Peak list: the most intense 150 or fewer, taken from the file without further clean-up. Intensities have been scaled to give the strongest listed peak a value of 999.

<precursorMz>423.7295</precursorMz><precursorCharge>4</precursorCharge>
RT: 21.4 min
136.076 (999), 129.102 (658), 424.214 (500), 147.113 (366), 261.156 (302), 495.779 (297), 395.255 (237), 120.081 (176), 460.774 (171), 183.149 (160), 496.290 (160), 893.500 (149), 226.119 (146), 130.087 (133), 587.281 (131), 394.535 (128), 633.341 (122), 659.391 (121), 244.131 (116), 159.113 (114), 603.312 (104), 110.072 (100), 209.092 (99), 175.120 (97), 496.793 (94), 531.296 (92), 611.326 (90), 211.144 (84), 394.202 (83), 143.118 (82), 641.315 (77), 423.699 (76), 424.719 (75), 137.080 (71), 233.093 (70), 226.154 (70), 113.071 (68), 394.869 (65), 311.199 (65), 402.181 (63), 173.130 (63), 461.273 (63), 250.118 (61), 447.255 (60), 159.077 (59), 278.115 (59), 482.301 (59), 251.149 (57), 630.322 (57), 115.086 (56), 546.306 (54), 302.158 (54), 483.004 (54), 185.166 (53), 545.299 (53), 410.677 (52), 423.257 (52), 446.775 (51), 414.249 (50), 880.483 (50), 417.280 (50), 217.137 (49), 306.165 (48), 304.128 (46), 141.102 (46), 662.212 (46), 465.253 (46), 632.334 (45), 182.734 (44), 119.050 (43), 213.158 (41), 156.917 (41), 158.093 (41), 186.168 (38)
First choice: KPPKPQLMANYYNK
Assignment confidence: very strong, 99%
Modified residues: none
Molecular formula: C78H122N20O20S
Share of listed intensity explained: 43%
Bonds covered: 7 of 13
Taxon: Mus musculus
Neutral mass: 1690.889 Da
Order taken from the database: K1-P2, P3-L7
Peak assignments: 129.102 is y(1)-H2O, 130.087 is y(1)-NH3, 136.076 is immonium Y, 137.080 is immonium Y isotope, 147.113 is y(1), 226.154 is b(2), 244.131 is y(2)-NH3, 261.156 is y(2), 395.255 is b(7) 2+, 460.774 is b(8) 2+, 461.273 is b(8) 2+ isotope, 496.290 is b(9) 2+, 496.793 is b(9) 2+ isotope, 587.281 is y(4), 659.391 is b(6)-NH3

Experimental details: Species of origin: Mus musculus. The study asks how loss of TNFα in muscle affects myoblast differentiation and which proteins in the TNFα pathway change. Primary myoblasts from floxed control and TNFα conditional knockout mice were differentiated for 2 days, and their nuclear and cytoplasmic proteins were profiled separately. Sample conditions: material: primary myoblasts; genotype: floxed control (Tnf flox); time: 2 days differentiation; extract: nuclear protein fraction. The proteins had been digested by trypsin. MS/MS on Orbitrap Exploris 480, fragmentation by HCD.